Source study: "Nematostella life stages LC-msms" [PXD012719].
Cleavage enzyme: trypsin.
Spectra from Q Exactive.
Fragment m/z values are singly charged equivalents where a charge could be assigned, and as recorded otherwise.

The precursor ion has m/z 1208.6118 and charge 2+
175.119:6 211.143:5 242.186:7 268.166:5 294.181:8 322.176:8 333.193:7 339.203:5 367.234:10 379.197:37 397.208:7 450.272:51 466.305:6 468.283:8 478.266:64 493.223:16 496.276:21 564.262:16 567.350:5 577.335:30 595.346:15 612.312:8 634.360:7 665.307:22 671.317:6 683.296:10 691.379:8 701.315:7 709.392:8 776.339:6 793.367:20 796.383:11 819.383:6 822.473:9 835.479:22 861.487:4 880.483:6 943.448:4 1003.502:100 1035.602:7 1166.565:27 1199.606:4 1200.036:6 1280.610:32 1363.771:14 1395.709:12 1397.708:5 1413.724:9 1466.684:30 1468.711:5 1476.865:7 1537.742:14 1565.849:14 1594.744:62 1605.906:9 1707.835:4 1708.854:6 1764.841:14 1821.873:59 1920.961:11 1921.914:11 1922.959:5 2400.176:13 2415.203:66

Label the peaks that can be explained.
y2	333.193
y3	493.223
y4	564.262
y5	665.307
y6	793.367
y8	1003.502
y9	1166.565
y10	1280.610
y11	1466.684
y13	1594.744
y14	1707.835
y15	1764.841
y16	1821.873
b4	397.208
b5	496.276
b6	595.346
b8	709.392
b9	822.473
b14	1413.724
y6-NH3	776.339
b3-H2O	322.176
b4-H2O	379.197
b5-H2O	478.266
b6-H2O	577.335
b7-H2O	634.360
b8-H2O	691.379
b10-H2O	861.487
b14-H2O	1395.709
a5	468.283
a6	567.350
precursor-H2O²⁺	1199.606
int(PL)	211.143
int(PLG)	268.166
int(PIQ)	339.203
int(PLGV)	367.234
int(PLGVV)	466.305
int(PIQTAC(cam))	671.317

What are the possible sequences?
#1 EPLGVVGGIGAWNYPIQTAC(cam)WK: secure, 99%

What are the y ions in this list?
y2, y3, y4, y5, y6, y8, y9, y10, y11, y13, y14, y15 and y16.

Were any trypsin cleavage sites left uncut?
No site was missed.

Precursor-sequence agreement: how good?
Calc. m/z 1208.6095, error +1.9 ppm.

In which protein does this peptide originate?
Aldehyde dehydrogenase domain-containing protein (NEMVEDRAFT_v1g192075, A7SPJ4), residues 117 to 138.